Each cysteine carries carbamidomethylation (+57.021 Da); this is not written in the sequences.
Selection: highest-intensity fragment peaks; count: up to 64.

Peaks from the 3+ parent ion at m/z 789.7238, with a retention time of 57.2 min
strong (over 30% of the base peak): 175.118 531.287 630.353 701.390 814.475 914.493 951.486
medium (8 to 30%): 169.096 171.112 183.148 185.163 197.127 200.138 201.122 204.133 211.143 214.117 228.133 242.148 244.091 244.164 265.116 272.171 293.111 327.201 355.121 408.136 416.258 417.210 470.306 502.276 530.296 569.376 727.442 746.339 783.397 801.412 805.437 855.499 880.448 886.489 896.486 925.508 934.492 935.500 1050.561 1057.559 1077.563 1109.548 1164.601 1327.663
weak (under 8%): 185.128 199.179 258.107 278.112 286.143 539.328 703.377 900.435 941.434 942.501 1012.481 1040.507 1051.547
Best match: VGGLNQEAGDVYNVAGELYRDK (confidence 90%)
Modifications: none; Intensity explained: 13%; Backbone bonds with an ion: 8 of 21; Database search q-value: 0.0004; Organism: Phaeodactylum tricornutum
Explained peaks:
951.49,y8
880.45,y7
214.12,b3
327.20,b4
1164.60,y10
1327.66,y11
1050.56,y9
1040.51,b11
941.43,b10
1012.48,y18-NH3++

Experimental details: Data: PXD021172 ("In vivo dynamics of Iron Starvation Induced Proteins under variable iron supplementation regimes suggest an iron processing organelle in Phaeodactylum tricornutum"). The biological material was derived from Phaeodactylum tricornutum. Proteins were subjected to digestion with trypsin. Instrument = Q Exactive Plus.